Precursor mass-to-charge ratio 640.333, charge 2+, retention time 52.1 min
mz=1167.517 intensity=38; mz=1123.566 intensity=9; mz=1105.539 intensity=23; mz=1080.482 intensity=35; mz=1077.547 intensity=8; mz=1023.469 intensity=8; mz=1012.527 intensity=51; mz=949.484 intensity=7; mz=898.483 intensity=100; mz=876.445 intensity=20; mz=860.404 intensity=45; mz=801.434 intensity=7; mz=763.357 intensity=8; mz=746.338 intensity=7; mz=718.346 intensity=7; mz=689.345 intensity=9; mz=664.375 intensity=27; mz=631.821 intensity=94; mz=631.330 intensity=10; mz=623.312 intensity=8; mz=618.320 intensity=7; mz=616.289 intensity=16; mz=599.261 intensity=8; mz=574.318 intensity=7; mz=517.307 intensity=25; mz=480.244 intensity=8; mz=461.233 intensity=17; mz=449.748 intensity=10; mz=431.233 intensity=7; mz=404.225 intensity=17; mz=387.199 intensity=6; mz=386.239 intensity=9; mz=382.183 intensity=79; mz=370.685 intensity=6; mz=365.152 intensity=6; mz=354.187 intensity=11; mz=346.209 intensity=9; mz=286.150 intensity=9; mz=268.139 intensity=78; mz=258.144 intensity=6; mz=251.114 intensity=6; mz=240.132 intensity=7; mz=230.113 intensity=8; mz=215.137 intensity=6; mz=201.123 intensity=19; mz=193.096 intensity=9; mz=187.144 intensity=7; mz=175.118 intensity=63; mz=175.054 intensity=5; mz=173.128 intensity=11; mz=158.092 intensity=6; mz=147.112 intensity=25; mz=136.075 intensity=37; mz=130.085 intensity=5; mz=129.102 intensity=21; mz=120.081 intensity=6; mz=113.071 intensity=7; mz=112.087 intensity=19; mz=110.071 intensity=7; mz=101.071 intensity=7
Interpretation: [Gln->pyro-Glu]-QRNPHFLTQR (prob. 99%)
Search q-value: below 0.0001
Protein: Transcriptional activator of sulfur metabolism MET4 (MET4, P32389)
Position in protein: 194-203
Taxon: Saccharomyces cerevisiae
Precursor neutral mass: 1278.651 Da
Order not fixed by the main ion series: Q1-R2, T8-Q9
Peak identities:
| m/z | ion |
|---|---|
| 898.483 | y7 |
| 631.821 | p-17^2 |
| 382.183 | b3 |
| 268.139 | b2 |
| 175.118 | y1 |
| 1012.527 | y8 |
| 664.375 | y5 |
| 517.307 | y4 |
| 1105.539 | b9 |
| 876.445 | b7 |
| 112.087 | imm(R-17) |
| 404.225 | y3 |
| 616.289 | b5 |
| 354.187 | a3 |
| 449.748 | y7^2 |
| 631.330 | p-18^2 |
| 286.150 | y2-17 |
| 599.261 | b5-17 |
| 480.244 | b8-18^2 |
| 763.357 | b6 |
| 230.113 | internal-TQ |
| 101.071 | imm(Q) |
| 801.434 | y6 |
| 110.071 | imm(H) |
| 187.144 | internal-LT-28 |
| 746.338 | b6-17 |
| 251.114 | b2-17 |
| 387.199 | y3-17 |
| 365.152 | b3-17 |
| 158.092 | y1-17 |
| 215.137 | internal-LT |
| 120.081 | imm(F) |

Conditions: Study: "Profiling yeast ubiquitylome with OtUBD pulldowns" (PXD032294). The sample was sourced from Saccharomyces cerevisiae. The sample: material: whole cell lysate, affinity pulldown eluate; medium: YPD; time: mid-exponential phase. Proteins were digested with trypsin. Instrument for these spectra: Q Exactive.